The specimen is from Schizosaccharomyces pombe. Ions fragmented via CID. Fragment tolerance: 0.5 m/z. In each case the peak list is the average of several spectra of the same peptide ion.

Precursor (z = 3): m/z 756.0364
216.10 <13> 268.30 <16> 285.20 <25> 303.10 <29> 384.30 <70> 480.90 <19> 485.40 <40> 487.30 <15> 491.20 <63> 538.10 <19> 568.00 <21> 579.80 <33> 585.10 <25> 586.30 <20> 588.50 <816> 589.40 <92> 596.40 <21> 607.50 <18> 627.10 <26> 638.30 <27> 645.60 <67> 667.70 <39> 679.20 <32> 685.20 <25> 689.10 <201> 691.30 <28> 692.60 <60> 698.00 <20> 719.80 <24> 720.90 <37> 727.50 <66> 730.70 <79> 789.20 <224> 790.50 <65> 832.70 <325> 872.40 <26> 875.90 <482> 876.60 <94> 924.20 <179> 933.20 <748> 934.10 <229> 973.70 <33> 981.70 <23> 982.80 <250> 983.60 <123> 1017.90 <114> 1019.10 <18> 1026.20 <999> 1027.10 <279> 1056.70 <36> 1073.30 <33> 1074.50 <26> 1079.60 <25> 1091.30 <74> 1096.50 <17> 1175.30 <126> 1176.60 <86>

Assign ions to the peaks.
[(491.20, "y(9)++"), (1175.30, "y(11)+ +PP"), (588.50, "y(11)++"), (689.10, "y(13)++ +SN"), (832.70, "y(16)++ +SVT"), (875.90, "y(17)++ +S"), (933.20, "y(18)++ +N"), (982.80, "y(19)++ +V"), (1026.20, "y(20)++ +S"), (303.10, "b(3)+ +SQS"), (789.20, "b(8)+"), (1091.30, "b(11)+ +TSN"), (585.10, "b(6)-H2O+"), (872.40, "b(9)-H2O+"), (1073.30, "b(11)-H2O+"), (924.20, "y(18)-H2O++ or y(18)-NH3++"), (1074.50, "b(11)-H2O+ M+1")]

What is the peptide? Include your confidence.
SQSVNSSVTSNPPHTEEPVAAK (confidence 99%)

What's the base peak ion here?
Ion: y(20)++. m/z: 1026.20. Corresponds to the last 20 residues (SVNSSVTSNPPHTEEPVAAK), charge 2+.

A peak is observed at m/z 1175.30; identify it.
That's y(11)+ at m/z 1175.30, in other words the last 11 residues (PPHTEEPVAAK), charge 1+.

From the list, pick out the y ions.
y9, y11, y13, y16, y17, y18, y19 and y20.

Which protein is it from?
Eukaryotic translation initiation factor 4 gamma (tif471, Q10475), residues 199 to 220.